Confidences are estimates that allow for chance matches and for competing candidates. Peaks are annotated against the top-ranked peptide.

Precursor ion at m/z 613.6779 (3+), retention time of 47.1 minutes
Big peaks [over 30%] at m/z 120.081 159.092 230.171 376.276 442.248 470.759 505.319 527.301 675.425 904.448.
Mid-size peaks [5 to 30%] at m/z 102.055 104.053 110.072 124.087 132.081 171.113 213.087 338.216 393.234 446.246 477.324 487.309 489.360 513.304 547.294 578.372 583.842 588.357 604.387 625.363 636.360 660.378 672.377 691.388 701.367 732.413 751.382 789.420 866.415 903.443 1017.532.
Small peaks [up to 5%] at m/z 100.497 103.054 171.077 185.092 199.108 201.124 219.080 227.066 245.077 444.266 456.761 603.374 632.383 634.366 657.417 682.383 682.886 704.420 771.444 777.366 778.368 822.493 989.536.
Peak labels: 376.276 is y1; 477.324 is y2; 578.372 is y3; 675.425 is y4; 338.216 is y4^2+; 822.493 is y5; 446.246 is b2; 547.294 is b3; 660.378 is b4; 789.420 is b5; 904.448 is b6; 1017.532 is b7; 657.417 is y4-H2O; 632.383 is a4; 989.536 is a7; 171.113 is int. PT-CO; 199.108 is int. PT; 227.066 is int. ED-H2O; 245.077 is int. ED; 102.055 is immonium E; 120.081 is immonium F; 230.171 is whole tag
What it could be:
#1 [TMT6plex]-TDTLEDLFPTTK[TMT6plex] | very strong
PTMs: a TMT 6/10/11-plex tag on the N-terminus and a TMT 6/10/11-plex tag on K12
Elemental formula: C77[13C]8H137N15[15N]2O27
Theoretical neutral mass: 1838.0079 Da
Precursor error: +2.2 ppm
Matched intensity: 51%
Bonds covered: 10 of 11
Source protein: X-ray repair cross-complementing protein 5 (XRCC5, P13010)
Protein positions: 470-481
Organism: Homo sapiens
Measured neutral mass: 1838.012 Da

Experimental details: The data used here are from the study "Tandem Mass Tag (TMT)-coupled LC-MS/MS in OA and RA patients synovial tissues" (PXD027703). Species of origin: Homo sapiens. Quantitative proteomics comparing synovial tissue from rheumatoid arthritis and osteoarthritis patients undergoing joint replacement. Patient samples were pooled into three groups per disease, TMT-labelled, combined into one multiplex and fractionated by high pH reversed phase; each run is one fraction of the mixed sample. Proteolysis: trypsin. Instrument: Q Exactive, HCD.